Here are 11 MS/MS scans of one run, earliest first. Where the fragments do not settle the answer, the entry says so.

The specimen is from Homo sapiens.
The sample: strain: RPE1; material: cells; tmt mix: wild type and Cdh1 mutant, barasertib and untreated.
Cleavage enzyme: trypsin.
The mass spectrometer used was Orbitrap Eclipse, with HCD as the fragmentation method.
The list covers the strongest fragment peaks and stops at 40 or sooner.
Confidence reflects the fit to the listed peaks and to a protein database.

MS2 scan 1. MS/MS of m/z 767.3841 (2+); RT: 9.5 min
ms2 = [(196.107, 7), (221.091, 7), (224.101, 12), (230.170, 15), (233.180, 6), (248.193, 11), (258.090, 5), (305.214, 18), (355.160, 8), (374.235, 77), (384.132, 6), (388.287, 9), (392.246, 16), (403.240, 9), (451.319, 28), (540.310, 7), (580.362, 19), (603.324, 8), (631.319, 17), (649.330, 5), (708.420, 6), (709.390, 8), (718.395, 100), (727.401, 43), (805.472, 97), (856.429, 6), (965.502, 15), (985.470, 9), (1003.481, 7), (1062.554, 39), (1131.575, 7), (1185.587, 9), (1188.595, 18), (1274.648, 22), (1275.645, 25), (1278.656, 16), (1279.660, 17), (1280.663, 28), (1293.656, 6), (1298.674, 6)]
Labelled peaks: 451.319: y1 +K[TMTpro] | 580.362: y2 +E | 708.420: y3 +Q | 805.472: y4 +P | 403.240: y4 2+ | 965.502: y5 +C[Carbamidomethyl] | 1062.554: y6 +P | 631.319: b3-H3PO4 | 856.429: b5-H3PO4 | 985.470: b6-H3PO4 | 718.395: prec-H3PO4 2+ | 258.090: int PC[Carbamidomethyl] | 355.160: int PQE | 305.214: whole tag
First choice: [TMTpro]-S[Phospho]PC[Carbamidomethyl]PQEK[TMTpro] [0.99]
Monoisotopic mass: 1532.7555 Da
Explained intensity: 49%
Bonds covered: 6 of 6
Neutral mass: 1532.754 Da
Residues the ladder does not order: none

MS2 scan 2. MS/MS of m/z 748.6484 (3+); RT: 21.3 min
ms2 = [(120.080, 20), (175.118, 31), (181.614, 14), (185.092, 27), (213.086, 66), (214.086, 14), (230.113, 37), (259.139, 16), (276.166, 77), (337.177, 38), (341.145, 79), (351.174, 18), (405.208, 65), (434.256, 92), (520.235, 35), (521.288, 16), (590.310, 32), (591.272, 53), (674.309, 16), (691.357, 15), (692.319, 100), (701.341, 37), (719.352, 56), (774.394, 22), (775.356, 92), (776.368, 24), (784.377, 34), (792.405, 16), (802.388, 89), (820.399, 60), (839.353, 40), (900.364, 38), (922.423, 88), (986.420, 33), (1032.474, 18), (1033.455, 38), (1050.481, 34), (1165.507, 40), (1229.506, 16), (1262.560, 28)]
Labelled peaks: 175.118: y1 +R | 276.166: y2 +T | 405.208: y3 +E | 520.235: y4 +D | 591.272: y5 +A | 692.319: y6 +T | 839.353: y7 +M[Oxidation] | 986.420: y8 +F | 1229.506: y10 +DQ | 434.256: b1 +[TMTpro]-E | 521.288: b2 +S | 259.139: y2-NH3 | 674.309: y6-H2O | 775.356: y7-CH4SO | 922.423: y8-CH4SO | 1050.481: y9-CH4SO | 1165.507: y10-CH4SO | 1262.560: y11-CH4SO | 590.310: b3-H3PO4 | 719.352: b4-H3PO4 | 820.399: b5-H3PO4 | 900.364: b5-H2O | 1032.474: b7-H3PO4 | 185.092: int PD-CO | 213.086: int PD | 341.145: int PDQ | 120.080: imm(F)
First choice: [TMTpro]-ESS[Phospho]ETPDQFM[Oxidation]TADETR [0.90]
Monoisotopic mass: 2242.9262 Da
Explained intensity: 76%
Bonds covered: 11 of 15
Neutral mass: 2242.923 Da
Residues the ladder does not order: S3-P6, D7-Q8

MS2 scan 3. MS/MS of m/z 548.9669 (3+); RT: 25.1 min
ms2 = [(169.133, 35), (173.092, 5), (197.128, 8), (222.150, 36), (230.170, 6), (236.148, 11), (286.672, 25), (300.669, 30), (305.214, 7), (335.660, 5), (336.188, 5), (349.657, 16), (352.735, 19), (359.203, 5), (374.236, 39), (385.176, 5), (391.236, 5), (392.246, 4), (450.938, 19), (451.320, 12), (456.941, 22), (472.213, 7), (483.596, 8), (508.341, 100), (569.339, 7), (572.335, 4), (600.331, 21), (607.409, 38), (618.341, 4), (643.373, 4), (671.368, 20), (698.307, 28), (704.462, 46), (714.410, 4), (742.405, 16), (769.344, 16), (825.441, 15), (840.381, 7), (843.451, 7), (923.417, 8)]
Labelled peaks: 451.320: y1 +K[TMTpro] | 508.341: y2 +G | 607.409: y3 +V | 704.462: y4 +P | 352.735: y4 2+ | 472.213: b1 +[TMTpro]-S[Phospho] | 698.307: b3 +PE | 769.344: b4 +A | 840.381: b5 +A | 600.331: b3-H3PO4 | 671.368: b4-H3PO4 | 742.405: b5-H3PO4 | 843.451: b6-H3PO4 | 923.417: b6-H2O | 169.133: int PV-CO | 173.092: int AT | 197.128: int PV | 305.214: whole tag
First choice: [TMTpro]-S[Phospho]PEAATPVGK[TMTpro] [0.99]
Monoisotopic mass: 1643.8781 Da
Explained intensity: 59%
Bonds covered: 8 of 9
Neutral mass: 1643.879 Da
Residues the ladder does not order: P2-E3

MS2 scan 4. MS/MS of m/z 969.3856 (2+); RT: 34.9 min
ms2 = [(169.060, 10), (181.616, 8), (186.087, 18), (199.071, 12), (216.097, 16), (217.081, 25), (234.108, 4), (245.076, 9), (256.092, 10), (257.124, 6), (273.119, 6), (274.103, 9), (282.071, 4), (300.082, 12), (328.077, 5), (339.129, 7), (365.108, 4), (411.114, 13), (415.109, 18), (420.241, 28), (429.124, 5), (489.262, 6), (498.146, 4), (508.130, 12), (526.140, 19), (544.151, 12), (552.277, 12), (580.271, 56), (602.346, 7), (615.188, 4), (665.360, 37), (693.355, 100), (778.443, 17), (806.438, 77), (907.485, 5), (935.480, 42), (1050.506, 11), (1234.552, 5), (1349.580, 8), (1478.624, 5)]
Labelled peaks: 234.108: y2 +QS | 420.241: b1 +[TMTpro]-D | 580.271: b2 +C[Carbamidomethyl] | 693.355: b3 +L | 806.438: b4 +I | 935.480: b5 +E | 1050.506: b6 +D | 216.097: y2-H2O | 217.081: y2-NH3 | 273.119: y3-H2O | 274.103: y3-NH3 | 1234.552: b8-H3PO4 | 1349.580: b9-H3PO4 | 1478.624: b10-H3PO4 | 552.277: a2 | 665.360: a3 | 778.443: a4 | 907.485: a5 | 186.087: int GQ | 245.076: int ED | 257.124: int AGQ
First choice: [TMTpro]-DC[Carbamidomethyl]LIEDS[Phospho]DDEAGQS [0.99]
Monoisotopic mass: 1936.7570 Da
Explained intensity: 74%
Bonds covered: 7 of 13
Neutral mass: 1936.757 Da
Residues the ladder does not order: S7-G12, Q13-S14

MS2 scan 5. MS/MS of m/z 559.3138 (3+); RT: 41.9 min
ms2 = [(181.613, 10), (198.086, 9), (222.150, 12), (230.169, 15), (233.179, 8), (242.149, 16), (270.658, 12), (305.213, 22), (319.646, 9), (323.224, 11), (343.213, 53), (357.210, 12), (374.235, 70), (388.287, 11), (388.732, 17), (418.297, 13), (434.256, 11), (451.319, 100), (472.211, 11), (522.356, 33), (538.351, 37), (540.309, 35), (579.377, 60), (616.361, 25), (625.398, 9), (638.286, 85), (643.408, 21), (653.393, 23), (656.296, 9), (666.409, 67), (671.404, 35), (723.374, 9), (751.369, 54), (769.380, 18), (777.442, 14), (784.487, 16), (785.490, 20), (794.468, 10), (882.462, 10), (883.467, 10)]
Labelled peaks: 451.319: y1 +K[TMTpro] | 522.356: y2 +A | 579.377: y3 +G | 666.409: y4 +S | 794.468: y5 +Q | 472.211: b1 +[TMTpro]-S[Phospho] | 656.296: b3 +PS | 769.380: b4 +L | 882.462: b5 +L | 777.442: y5-NH3 | 388.732: y5-H2O 2+ | 638.286: b3-H2O | 671.404: b4-H3PO4 | 751.369: b4-H2O | 784.487: b5-H3PO4 | 242.149: int LQ | 305.213: whole tag | 883.467: b5 13C
First choice: [TMTpro]-S[Phospho]PSLLQSGAK[TMTpro] [0.99]
Monoisotopic mass: 1674.9203 Da
Explained intensity: 58%
Bonds covered: 8 of 9
Neutral mass: 1674.920 Da
Residues the ladder does not order: P2-S3

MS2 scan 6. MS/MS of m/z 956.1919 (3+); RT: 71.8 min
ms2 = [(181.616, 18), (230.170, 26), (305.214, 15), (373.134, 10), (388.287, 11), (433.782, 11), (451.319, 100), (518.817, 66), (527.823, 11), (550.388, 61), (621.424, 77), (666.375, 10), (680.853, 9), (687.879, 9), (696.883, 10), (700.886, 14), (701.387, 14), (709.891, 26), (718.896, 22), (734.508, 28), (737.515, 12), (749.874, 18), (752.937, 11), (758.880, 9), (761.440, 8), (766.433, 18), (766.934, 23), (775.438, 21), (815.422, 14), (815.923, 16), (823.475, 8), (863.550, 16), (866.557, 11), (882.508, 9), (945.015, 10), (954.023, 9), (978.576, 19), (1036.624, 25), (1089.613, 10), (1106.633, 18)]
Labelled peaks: 451.319: y1 +K[TMTpro] | 550.388: y2 +V | 621.424: y3 +A | 734.508: y4 +I | 863.550: y5 +E | 978.576: y6 +D | 1106.633: y7 +Q | 737.515: b1 +[TMTpro]-K[TMTpro] | 866.557: b2 +E | 433.782: b2 2+ | 680.853: b6 2+ | 1089.613: y7-NH3 | 1036.624: b4-H3PO4 | 518.817: b4-H3PO4 2+ | 718.896: b8-H3PO4 2+ | 758.880: b8-H2O 2+ | 775.438: b9-H3PO4 2+ | 815.422: b9-H2O 2+ | 373.134: int QDE | 305.214: whole tag | 815.923: b9-H2O 2+ 13C
First choice: [TMTpro]-K[TMTpro]ETS[Phospho]PESSLIQDEIAVK[TMTpro] [0.90]
Monoisotopic mass: 2865.5558 Da
Explained intensity: 68%
Bonds covered: 10 of 16
Neutral mass: 2865.554 Da
Residues the ladder does not order: T3-E6, S7-I10

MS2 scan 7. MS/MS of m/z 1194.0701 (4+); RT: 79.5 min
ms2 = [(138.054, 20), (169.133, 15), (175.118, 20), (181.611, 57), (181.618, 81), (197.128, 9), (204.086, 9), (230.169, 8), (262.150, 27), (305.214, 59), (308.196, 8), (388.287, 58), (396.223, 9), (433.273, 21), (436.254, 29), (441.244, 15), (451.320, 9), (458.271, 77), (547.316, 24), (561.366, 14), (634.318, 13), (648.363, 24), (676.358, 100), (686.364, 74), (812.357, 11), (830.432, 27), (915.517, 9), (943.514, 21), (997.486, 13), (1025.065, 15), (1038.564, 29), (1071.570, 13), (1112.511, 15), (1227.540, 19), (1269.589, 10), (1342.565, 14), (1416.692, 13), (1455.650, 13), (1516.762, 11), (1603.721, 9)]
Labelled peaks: 175.118: y1 +R | 262.150: y2 +S | 458.271: y4 +PV | 686.364: y6 +PM | 433.273: b1 +[TMTpro]-Q | 547.316: b2 +N | 676.358: b3 +E | 830.432: b5 +PG | 943.514: b6 +L | 1071.570: b7 +Q | 1416.692: b10 +TED | 1038.564: b13 2+ +VQK[TMTpro] | 441.244: y4-NH3 | 997.486: y9-H3PO4 | 1112.511: y10-H3PO4 | 1227.540: y11-H3PO4 | 1342.565: y12-H3PO4 | 1455.650: y13-H3PO4 | 648.363: a3 | 915.517: a6 | 169.133: int PV-CO | 197.128: int PV | 308.196: int PPL | 396.223: int PGLQ | 436.254: int PPLQ | 561.366: int QK[TMTpro] | 305.214: whole tag
First choice: [TMTpro]-QNEPGLQTEDVQK[TMTpro]PPLQM[Oxidation]DNSVFLDDDS[Phospho]NQPMPVSR [0.99]
Monoisotopic mass: 4772.2596 Da
Explained intensity: 70%
Bonds covered: 12 of 35
Neutral mass: 4772.251 Da
Residues the ladder does not order: P4-G5, T8-D10, V11-K13, P14-Q30, P31-M32, P33-V34

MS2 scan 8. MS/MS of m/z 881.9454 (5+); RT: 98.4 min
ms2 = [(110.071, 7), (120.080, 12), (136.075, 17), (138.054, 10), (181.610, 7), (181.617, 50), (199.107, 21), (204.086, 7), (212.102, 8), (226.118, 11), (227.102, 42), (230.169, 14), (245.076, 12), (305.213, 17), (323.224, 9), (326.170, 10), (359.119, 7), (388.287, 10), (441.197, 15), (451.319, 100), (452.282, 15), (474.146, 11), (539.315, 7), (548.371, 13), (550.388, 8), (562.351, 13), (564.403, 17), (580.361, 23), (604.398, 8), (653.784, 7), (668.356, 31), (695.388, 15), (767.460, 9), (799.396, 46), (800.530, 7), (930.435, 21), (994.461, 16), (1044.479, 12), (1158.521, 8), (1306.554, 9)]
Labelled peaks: 451.319: y1 +K[TMTpro] | 580.361: y2 +E | 695.388: y3 +D | 452.282: b1 +[TMTpro]-F | 539.315: b2 +S | 668.356: b3 +E | 799.396: b4 +M | 930.435: b5 +M | 1044.479: b6 +N | 1158.521: b7 +N | 562.351: y2-H2O | 994.461: y6-H3PO4 | 199.107: int PE-CO | 227.102: int PE | 245.076: int DE | 326.170: int DLP | 359.119: int GGDE | 441.197: int PEVD | 120.080: imm(F) | 305.213: whole tag
First choice: [TMTpro]-FSEMMNNM[Oxidation]GGDEDVDLPEVDGADDDS[Phospho]QDS[Phospho]DDEK[TMTpro] [0.90]
Monoisotopic mass: 4404.6927 Da
Explained intensity: 65%
Bonds covered: 10 of 32
Neutral mass: 4404.691 Da
Residues the ladder does not order: M8-D30

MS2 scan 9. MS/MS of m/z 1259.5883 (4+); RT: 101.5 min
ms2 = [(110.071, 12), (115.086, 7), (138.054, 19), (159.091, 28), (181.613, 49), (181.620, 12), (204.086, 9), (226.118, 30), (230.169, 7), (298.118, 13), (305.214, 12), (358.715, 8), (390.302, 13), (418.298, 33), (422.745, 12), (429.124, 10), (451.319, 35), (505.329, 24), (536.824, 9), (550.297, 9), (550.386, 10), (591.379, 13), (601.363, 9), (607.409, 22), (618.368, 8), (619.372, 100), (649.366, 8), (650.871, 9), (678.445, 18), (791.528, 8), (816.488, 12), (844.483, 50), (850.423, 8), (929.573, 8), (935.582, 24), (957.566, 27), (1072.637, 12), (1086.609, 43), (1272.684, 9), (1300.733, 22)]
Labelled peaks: 451.319: y1 +K[TMTpro] | 550.386: y2 +V | 607.409: y3 +G | 678.445: y4 +A | 791.528: y5 +L | 935.582: y7 +GS | 1072.637: y8 +H | 536.824: y8 2+ | 1300.733: y10 +PM | 650.871: y10 2+ | 418.298: b1 +[TMTpro]-L | 505.329: b2 +S | 619.372: b3 +N | 844.483: b5 +PQ | 957.566: b6 +I | 1086.609: b7 +E | 1272.684: b8 +W | 601.363: b3-H2O | 390.302: a1 | 591.379: a3 | 816.488: a5 | 929.573: a6 | 226.118: int PQ | 110.071: imm(H) | 159.091: imm(W) | 305.214: whole tag
First choice: [TMTpro]-LSNPQIEWQNS[Phospho]TIDSEDGEQFDNMTDGVAEPMHGSLAGVK[TMTpro] [0.30]; or [TMTpro]-LSNPQIEWQNSTIDS[Phospho]EDGEQFDNMTDGVAEPMHGSLAGVK[TMTpro] [0.30]; or [TMTpro]-LSNPQIEWQNSTIDSEDGEQFDNMT[Phospho]DGVAEPMHGSLAGVK[TMTpro] [0.15]; or [TMTpro]-LSNPQIEWQNST[Phospho]IDSEDGEQFDNMTDGVAEPMHGSLAGVK[TMTpro] [0.15]
Localization is not certain.
Neutral mass: 5034.324 Da

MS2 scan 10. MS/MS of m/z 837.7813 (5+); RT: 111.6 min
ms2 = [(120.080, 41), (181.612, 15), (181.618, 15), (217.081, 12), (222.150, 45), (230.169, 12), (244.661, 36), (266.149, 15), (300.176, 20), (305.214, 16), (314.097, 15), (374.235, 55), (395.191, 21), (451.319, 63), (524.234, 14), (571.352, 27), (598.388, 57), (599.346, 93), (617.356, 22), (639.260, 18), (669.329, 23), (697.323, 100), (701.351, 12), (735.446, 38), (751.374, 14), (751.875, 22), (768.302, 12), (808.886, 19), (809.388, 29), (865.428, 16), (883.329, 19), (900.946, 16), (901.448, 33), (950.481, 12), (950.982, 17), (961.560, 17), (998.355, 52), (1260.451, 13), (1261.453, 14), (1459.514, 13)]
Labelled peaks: 451.319: y1 +K[TMTpro] | 598.388: y2 +F | 735.446: y3 +H | 751.374: y9 2+ | 808.886: y10 2+ +D | 865.428: y11 2+ +I | 900.946: y12 2+ +A | 950.481: y13 2+ +V | 697.323: b3 +[TMTpro]-S[Phospho]PQ | 599.346: b3-H3PO4 | 669.329: a3 | 217.081: int DT | 266.149: int PPA | 395.191: int PPAE | 524.234: int PPAEE | 639.260: int PPAEED | 120.080: imm(F) | 305.214: whole tag | 751.875: y9 2+ 13C | 809.388: y10 2+ 13C | 901.448: y12 2+ 13C | 950.982: y13 2+ 13C
First choice: [TMTpro]-S[Phospho]PQPPAEEDEDDFDDTLVAIDTYNC[Carbamidomethyl]DLHFK[TMTpro] [0.90]
Monoisotopic mass: 4183.8743 Da
Explained intensity: 62%
Bonds covered: 9 of 29
Neutral mass: 4183.870 Da
Residues the ladder does not order: S1-Q3, P4-L17, T22-L27

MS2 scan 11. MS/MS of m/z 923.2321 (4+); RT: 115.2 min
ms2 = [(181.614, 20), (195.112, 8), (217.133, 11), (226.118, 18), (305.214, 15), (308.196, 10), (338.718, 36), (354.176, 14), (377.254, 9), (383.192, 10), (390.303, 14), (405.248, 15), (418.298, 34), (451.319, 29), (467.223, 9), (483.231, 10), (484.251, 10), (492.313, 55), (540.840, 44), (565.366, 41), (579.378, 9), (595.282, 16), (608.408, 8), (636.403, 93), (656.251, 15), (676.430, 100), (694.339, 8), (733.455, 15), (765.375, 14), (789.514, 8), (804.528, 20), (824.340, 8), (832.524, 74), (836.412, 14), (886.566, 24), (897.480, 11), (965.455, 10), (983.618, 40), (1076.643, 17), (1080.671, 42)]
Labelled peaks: 451.319: y1 +K[TMTpro] | 579.378: y2 +Q | 676.430: y3 +P | 338.718: y3 2+ | 789.514: y4 +L | 886.566: y5 +P | 983.618: y6 +P | 492.313: y6 2+ | 1080.671: y7 +P | 540.840: y7 2+ | 418.298: b1 +[TMTpro]-L | 565.366: b2 +F | 636.403: b3 +A | 733.455: b4 +P | 832.524: b5 +V | 1076.643: b7 +PF | 390.303: a1 | 608.408: a3 | 804.528: a5 | 195.112: int PP | 226.118: int PQ | 308.196: int PPL | 354.176: int PQQ | 405.248: int PPPL | 467.223: int PSGPQ | 595.282: int PSGPQQ | 305.214: whole tag
First choice: [TMTpro]-LFAPVPFPSGSTEDVS[Phospho]PSGPQQPPPLPQK[TMTpro] [0.45]; or [TMTpro]-LFAPVPFPS[Phospho]GSTEDVSPSGPQQPPPLPQK[TMTpro] [0.15]; or [TMTpro]-LFAPVPFPSGS[Phospho]TEDVSPSGPQQPPPLPQK[TMTpro] [0.10]; or [TMTpro]-LFAPVPFPSGSTEDVSPS[Phospho]GPQQPPPLPQK[TMTpro] [0.10]
Localization is not certain.
Neutral mass: 3688.899 Da